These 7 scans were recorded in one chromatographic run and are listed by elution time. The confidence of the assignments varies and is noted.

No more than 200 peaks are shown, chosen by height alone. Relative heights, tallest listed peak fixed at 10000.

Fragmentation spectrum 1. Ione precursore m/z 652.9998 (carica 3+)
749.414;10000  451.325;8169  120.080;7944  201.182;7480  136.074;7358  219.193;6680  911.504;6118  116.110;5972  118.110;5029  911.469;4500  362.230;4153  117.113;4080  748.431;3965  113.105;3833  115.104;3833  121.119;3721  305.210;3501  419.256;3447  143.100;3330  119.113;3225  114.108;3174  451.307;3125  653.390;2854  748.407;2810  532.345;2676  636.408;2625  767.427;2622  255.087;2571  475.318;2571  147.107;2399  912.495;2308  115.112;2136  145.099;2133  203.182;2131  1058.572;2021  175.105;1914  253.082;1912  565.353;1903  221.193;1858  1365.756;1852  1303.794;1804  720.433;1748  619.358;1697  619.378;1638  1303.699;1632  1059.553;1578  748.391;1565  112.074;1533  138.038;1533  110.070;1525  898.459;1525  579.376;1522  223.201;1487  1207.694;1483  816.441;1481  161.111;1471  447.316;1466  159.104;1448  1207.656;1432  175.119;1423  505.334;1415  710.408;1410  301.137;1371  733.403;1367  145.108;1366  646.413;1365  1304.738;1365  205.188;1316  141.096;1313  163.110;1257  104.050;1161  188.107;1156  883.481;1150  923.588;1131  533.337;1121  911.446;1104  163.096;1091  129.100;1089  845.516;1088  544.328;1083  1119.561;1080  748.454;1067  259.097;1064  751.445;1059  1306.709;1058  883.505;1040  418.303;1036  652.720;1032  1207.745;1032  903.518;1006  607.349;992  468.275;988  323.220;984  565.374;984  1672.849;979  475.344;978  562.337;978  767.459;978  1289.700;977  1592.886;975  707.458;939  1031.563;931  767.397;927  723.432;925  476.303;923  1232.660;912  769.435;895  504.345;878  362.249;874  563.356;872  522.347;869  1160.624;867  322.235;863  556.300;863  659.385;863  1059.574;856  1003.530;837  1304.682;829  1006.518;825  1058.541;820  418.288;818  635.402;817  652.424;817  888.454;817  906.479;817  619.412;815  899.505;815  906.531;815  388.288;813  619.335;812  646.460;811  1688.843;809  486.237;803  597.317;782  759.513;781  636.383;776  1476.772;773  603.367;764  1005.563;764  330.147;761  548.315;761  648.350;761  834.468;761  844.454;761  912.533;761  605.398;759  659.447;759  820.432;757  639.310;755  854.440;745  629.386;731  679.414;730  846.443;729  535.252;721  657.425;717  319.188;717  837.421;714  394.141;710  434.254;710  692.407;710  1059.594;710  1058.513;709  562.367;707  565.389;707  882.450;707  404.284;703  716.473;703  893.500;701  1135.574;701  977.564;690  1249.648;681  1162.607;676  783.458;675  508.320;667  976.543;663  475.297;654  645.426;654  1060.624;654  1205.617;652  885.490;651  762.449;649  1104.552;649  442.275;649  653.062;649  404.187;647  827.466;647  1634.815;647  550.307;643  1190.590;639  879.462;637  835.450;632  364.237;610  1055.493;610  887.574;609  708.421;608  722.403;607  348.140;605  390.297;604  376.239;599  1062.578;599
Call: (itraq8)-GISGEYFMDSNK(itraq8) with an M+1 precursor, 0.99
Peak annotations: 104.050 Imm-M; 113.105 reporter ion; 114.108 reporter ion; 115.104 reporter ion; 115.112 reporter ion; 116.110 reporter ion; 117.113 reporter ion; 118.110 reporter ion; 119.113 reporter ion; 121.119 reporter ion; 136.074 Imm-Y; 305.210 whole tag; 362.230 b1; 394.141 internal-FMD; 447.316 a2; 451.325 y1; 475.318 b2; 565.353 y2; 619.378 b4; 748.407 b5; 749.414 y4-H2O; 767.427 y4; 883.481 a6; 898.459 y5; 911.469 b6; 1058.541 b7; 1059.553 b7 iso1; 1190.590 y7-H2O

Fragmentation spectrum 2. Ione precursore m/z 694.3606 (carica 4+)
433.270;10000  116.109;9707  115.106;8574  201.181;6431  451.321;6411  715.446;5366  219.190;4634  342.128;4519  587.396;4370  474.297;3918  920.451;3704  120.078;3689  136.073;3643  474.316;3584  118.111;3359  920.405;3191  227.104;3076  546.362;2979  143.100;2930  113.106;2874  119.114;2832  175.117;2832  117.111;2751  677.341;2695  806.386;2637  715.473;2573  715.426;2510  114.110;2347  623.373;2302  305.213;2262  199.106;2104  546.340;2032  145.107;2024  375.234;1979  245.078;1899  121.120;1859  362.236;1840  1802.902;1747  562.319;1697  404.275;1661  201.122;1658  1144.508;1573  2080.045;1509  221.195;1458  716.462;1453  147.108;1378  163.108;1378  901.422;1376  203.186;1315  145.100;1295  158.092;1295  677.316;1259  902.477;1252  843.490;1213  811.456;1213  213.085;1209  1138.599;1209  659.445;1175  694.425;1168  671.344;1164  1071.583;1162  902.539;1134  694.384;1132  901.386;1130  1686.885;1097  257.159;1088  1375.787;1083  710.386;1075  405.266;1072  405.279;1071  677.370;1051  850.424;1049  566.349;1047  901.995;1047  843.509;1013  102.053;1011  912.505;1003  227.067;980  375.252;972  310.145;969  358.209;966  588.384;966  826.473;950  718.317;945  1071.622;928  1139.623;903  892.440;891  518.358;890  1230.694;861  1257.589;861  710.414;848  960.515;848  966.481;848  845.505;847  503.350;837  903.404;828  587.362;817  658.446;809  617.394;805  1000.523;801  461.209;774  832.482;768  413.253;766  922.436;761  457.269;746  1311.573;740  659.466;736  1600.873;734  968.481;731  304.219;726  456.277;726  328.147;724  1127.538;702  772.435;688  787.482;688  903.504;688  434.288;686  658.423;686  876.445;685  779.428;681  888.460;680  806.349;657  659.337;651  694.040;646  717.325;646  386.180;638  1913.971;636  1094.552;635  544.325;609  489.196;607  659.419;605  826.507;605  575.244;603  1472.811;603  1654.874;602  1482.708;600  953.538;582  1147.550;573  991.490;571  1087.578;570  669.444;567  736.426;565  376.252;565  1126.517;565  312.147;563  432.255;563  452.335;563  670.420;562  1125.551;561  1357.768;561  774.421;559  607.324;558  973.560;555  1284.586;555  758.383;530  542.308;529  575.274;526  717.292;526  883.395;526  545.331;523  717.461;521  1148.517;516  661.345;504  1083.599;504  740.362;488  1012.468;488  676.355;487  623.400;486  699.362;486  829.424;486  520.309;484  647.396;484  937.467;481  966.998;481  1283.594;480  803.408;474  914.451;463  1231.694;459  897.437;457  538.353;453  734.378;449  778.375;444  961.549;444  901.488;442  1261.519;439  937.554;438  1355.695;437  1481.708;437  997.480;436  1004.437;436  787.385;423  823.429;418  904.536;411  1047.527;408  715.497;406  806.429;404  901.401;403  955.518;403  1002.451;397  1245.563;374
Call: (itraq8)-QILQN(deam)LRGENESDEQGAIVTVR, 0.50 / (itraq8)-QILQNLRGEN(deam)ESDEQGAIVTVR, 0.25 / (itraq8)-QILQ(deam)NLRGENESDEQGAIVTVR, 0.20
Peak annotations (top candidate): 113.106 reporter ion; 114.110 reporter ion; 115.106 reporter ion; 116.109 reporter ion; 117.111 reporter ion; 118.111 reporter ion; 119.114 reporter ion; 121.120 reporter ion; 158.092 y1-NH3; 175.117 y1; 257.159 y2-NH3; 305.213 whole tag; 358.209 y3-NH3; 375.234 y3; 413.253 y8-H2O²⁺; 433.270 b1; 457.269 y4-NH3; 474.297 y4; 518.358 a2; 546.362 b2; 587.396 y5; 658.423 y6; 659.445 b3; 715.446 y7; 736.426 b10²⁺; 826.473 y8-NH3; 843.509 y8; 902.539 b5; 955.518 y9-NH3; 966.481 b14²⁺; 1087.578 y10; 1094.552 b17²⁺; 1357.768 b9; 1600.873 b11; 1802.902 b13; 1913.971 b14-H2O

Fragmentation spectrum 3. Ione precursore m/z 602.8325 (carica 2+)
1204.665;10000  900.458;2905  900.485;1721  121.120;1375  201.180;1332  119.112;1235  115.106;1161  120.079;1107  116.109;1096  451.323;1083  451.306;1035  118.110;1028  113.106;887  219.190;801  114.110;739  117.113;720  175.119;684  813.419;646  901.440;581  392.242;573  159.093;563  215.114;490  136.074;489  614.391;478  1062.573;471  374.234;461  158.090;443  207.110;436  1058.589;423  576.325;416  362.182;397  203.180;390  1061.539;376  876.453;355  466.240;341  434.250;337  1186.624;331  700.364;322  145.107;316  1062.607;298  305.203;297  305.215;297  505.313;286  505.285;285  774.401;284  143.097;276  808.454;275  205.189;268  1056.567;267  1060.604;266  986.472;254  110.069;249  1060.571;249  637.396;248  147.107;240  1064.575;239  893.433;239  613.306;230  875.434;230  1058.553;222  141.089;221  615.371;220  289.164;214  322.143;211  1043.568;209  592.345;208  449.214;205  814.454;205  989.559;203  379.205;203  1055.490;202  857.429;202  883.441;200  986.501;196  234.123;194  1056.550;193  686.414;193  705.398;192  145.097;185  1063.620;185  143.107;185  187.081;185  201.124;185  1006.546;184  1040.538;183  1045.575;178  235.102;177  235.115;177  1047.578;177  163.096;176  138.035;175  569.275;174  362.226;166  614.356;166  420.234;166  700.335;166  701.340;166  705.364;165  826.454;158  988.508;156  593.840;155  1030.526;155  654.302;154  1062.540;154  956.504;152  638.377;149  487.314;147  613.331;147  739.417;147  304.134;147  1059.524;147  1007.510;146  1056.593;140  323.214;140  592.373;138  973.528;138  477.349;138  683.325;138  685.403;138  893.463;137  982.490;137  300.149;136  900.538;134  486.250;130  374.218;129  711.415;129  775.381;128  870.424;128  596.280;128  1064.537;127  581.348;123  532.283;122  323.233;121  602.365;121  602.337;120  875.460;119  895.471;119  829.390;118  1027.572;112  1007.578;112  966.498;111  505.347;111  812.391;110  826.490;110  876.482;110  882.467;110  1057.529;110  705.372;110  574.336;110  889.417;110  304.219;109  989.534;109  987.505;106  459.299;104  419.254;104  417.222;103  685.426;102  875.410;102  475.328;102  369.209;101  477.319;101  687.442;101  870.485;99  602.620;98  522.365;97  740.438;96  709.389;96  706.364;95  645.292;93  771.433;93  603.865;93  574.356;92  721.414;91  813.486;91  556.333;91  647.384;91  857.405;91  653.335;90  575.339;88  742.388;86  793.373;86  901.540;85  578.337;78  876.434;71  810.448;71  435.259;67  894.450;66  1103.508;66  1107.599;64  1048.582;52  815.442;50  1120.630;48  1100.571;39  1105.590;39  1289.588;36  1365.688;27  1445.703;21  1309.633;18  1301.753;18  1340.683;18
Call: (itraq8)-SLSFSFGR, 0.90
Peak annotations: 113.106 reporter ion; 114.110 reporter ion; 115.106 reporter ion; 116.109 reporter ion; 117.113 reporter ion; 118.110 reporter ion; 119.112 reporter ion; 121.120 reporter ion; 158.090 y1-NH3; 175.119 y1; 215.114 y2-NH3; 362.182 y3-NH3; 379.205 y3; 392.242 b1; 449.214 y4-NH3; 466.240 y4; 487.314 b2-H2O; 596.280 y5-NH3; 613.306 y5; 700.335 y6; 721.414 b4-H2O; 739.417 b4; 808.454 b5-H2O; 813.419 y7; 826.454 b5; 973.528 b6

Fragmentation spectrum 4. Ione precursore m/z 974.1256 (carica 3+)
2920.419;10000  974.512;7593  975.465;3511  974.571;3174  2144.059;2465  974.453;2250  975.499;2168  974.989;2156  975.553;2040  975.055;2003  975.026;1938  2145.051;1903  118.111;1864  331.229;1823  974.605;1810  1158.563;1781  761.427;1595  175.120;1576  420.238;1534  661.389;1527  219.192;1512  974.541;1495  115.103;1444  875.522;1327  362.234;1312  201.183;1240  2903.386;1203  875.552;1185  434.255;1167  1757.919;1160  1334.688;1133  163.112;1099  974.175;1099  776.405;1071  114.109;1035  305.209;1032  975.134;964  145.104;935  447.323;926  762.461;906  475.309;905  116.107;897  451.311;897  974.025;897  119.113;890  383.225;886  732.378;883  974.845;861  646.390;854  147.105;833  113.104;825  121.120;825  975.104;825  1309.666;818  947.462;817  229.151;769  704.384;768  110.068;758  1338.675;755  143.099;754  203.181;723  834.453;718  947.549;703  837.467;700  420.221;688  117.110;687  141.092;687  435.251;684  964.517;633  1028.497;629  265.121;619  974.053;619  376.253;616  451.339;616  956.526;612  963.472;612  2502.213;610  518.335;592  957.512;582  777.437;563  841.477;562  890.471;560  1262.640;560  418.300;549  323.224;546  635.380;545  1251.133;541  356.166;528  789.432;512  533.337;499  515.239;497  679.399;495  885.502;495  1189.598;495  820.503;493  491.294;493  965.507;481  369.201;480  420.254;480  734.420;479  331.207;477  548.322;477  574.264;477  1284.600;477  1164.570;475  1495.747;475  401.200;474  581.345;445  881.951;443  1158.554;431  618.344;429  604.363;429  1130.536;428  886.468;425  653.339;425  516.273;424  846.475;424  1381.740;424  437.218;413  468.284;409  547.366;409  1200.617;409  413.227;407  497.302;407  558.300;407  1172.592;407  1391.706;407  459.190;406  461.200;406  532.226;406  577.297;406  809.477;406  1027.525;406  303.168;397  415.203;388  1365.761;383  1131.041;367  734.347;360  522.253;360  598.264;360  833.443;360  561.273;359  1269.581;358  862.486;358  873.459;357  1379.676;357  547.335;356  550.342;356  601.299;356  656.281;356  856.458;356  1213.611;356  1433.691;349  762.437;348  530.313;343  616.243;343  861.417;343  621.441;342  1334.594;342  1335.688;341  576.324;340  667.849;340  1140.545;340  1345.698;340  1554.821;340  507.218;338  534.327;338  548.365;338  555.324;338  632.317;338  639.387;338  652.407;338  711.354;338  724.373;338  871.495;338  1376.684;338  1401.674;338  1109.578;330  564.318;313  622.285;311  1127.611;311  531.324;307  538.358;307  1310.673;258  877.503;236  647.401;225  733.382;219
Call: (itraq8)-DLQN(deam)NHHVAEIADYAVSEYN(deam)RR, 0.70 / (itraq8)-DLQNN(deam)HHVAEIADYAVSEYN(deam)RR, 0.15 / anything else, 0.15
Peak annotations (top candidate): 113.104 reporter ion; 114.109 reporter ion; 115.103 reporter ion; 116.107 reporter ion; 117.110 reporter ion; 118.111 reporter ion; 119.113 reporter ion; 121.120 reporter ion; 175.120 y1; 420.238 b1; 574.264 b7-NH3²⁺; 632.317 b8²⁺; 661.389 b3; 667.849 b9²⁺; 732.378 b10²⁺; 776.405 b4; 881.951 b13²⁺; 890.471 b5; 947.462 y16²⁺; 963.472 b14²⁺; 1027.525 b6; 1130.536 y19²⁺; 1131.041 y19²⁺ iso1; 1140.545 y9-H2O; 1158.554 y9; 1164.570 b7; 1334.688 b9; 1335.688 b9 iso1; 2920.419 precursor

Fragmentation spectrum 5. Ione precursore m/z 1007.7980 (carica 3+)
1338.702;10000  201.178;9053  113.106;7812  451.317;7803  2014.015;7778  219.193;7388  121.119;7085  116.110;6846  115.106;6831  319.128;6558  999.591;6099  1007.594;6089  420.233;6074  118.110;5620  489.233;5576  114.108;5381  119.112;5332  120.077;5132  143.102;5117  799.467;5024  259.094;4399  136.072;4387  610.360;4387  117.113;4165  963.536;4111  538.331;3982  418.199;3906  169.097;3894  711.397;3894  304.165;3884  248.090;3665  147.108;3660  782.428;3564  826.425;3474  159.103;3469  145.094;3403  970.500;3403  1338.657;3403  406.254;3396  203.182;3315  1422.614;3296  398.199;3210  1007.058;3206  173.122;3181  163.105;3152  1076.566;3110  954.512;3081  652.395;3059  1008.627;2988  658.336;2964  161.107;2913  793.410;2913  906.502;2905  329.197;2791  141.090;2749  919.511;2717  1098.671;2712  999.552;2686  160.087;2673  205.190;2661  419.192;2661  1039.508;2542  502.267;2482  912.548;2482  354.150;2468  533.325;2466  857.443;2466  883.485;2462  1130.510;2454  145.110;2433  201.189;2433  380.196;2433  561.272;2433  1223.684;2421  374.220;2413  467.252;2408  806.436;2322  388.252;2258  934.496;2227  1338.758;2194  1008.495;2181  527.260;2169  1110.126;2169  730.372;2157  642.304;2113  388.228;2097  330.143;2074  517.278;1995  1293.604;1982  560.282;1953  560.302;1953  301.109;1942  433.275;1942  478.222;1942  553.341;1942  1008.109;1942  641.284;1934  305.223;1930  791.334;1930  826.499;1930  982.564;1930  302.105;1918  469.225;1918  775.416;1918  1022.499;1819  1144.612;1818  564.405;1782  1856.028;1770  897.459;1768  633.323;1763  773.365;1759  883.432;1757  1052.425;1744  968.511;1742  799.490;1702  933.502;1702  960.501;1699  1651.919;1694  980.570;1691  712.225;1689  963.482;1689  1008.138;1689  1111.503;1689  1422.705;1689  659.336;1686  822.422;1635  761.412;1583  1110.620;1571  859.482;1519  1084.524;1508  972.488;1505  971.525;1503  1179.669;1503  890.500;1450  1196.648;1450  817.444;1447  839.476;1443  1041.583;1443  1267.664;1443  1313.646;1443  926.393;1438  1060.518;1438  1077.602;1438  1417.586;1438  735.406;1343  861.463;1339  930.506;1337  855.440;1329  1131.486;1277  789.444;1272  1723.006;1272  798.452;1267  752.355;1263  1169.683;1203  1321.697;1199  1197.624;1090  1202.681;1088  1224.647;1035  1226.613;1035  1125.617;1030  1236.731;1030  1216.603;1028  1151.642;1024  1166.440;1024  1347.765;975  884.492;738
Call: (itraq8)-TFGTN(deam)GSC(cam)YEEGN(deam)EAVSIFNSK(itraq8), 0.50 / (itraq8)-TFGTN(deam)GSC(cam)YEEGNEAVSIFNSK(itraq8) with an M+1 precursor, 0.45
Peak annotations (top candidate): 113.106 reporter ion; 114.108 reporter ion; 115.106 reporter ion; 116.110 reporter ion; 117.113 reporter ion; 118.110 reporter ion; 119.112 reporter ion; 121.119 reporter ion; 406.254 b1; 451.317 y1; 610.360 b3; 652.395 y3; 711.397 b4; 782.428 y4-NH3; 799.467 y4; 826.425 b5; 883.432 b6; 912.548 y5; 982.564 y6-NH3; 999.591 y6; 1130.510 b8; 1169.683 y8; 1422.614 b10

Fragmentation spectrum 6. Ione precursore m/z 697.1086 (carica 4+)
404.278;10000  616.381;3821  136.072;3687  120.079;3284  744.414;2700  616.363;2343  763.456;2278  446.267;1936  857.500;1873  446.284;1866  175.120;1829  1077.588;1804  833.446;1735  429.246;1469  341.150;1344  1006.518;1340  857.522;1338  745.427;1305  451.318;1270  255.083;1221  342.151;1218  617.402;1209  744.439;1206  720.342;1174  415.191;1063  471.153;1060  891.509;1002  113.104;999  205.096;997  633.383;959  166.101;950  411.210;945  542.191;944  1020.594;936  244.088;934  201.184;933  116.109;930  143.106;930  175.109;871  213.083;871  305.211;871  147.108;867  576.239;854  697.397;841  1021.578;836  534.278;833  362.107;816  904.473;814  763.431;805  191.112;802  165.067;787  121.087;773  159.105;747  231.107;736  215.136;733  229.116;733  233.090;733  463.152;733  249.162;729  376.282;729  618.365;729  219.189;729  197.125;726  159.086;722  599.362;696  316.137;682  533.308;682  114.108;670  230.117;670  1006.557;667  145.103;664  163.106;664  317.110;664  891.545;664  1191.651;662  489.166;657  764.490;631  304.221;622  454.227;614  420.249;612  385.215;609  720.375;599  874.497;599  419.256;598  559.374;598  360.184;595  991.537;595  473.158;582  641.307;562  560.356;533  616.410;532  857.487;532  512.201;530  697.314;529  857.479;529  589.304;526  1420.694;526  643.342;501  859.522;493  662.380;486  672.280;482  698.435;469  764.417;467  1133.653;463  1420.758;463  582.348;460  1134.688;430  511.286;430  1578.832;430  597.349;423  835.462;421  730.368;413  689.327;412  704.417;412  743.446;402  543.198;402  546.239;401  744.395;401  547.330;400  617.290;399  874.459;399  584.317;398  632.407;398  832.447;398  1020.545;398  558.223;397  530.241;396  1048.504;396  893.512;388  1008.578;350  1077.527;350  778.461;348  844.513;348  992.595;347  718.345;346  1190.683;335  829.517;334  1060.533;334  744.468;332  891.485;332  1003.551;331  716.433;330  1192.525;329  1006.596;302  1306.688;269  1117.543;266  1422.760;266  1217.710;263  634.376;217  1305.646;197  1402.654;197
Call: (itraq8)-VPN(deam)QLYLTMDDLADQFGIGTLR, 0.95
Peak annotations: 113.104 reporter ion; 114.108 reporter ion; 116.109 reporter ion; 175.120 y1; 305.211 whole tag; 376.282 a1; 404.278 b1; 429.246 y4-NH3; 446.267 y4; 454.227 internal-PN(deam)QL; 463.152 internal-TMDD; 599.362 y6-NH3; 616.363 b3; 616.381 y6; 617.290 internal-PN(deam)QLY; 744.414 b4; 745.427 y7-H2O; 763.456 y7; 857.500 b5; 874.497 y8-NH3; 891.509 y8; 1003.551 b6-NH3; 1006.518 y9; 1060.533 y10-NH3; 1077.588 y10; 1133.653 b7; 1420.694 y13

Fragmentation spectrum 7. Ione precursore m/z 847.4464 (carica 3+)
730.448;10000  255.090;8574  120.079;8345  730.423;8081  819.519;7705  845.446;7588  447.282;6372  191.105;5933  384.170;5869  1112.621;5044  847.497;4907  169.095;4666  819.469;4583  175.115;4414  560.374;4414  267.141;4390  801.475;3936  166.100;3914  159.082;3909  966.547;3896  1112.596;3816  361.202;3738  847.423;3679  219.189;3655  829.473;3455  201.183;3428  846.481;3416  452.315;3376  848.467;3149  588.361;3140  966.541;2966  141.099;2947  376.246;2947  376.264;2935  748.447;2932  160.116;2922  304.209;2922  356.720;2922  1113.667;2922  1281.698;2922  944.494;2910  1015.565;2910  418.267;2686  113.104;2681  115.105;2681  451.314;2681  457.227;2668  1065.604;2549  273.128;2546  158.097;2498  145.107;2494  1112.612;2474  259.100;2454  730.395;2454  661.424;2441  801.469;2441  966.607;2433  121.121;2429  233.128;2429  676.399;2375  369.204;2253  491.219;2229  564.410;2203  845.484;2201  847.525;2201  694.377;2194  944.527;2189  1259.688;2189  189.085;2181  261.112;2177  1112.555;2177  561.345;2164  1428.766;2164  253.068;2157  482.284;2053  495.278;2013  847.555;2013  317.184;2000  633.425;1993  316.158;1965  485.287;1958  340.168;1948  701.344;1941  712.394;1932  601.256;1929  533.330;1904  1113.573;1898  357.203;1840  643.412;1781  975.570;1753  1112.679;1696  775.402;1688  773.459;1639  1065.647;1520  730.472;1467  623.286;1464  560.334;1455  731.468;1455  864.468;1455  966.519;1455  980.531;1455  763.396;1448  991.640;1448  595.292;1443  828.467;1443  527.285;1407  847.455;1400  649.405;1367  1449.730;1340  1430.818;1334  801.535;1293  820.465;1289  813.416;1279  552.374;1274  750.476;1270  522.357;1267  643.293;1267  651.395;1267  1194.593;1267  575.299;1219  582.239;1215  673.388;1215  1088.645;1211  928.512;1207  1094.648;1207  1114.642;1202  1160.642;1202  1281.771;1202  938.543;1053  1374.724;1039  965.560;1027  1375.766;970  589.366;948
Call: (itraq8)-AALTSAFVTDFPAVN(deam)GLGVSAAR, 0.99
Peak annotations: 113.104 reporter ion; 115.105 reporter ion; 121.121 reporter ion; 357.203 y8-NH3²⁺; 376.246 b1; 447.282 b2; 485.287 y5-H2O; 560.374 b3; 633.425 a4; 643.412 b4-H2O; 661.424 b4; 673.388 y7; 730.423 y8; 730.448 b5-H2O; 748.447 b5; 801.475 b6-H2O; 845.446 y9; 847.455 precursor³⁺; 944.527 y10; 966.547 b7; 1015.565 y11; 1065.604 b8; 1112.612 y12; 1259.688 y13; 1281.698 b10; 1374.724 y14; 1428.766 b11

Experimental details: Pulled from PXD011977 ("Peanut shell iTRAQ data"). Sample origin: Arachis hypogaea. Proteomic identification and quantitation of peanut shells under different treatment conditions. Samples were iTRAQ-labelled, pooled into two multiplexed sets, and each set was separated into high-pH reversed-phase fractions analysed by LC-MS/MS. The sample: run type: fraction series; material: shell; extract: high-pH reversed-phase peptide fraction; itraq channels: mixed treatment conditions. Cleaved with trypsin. Data acquired on TripleTOF 5600.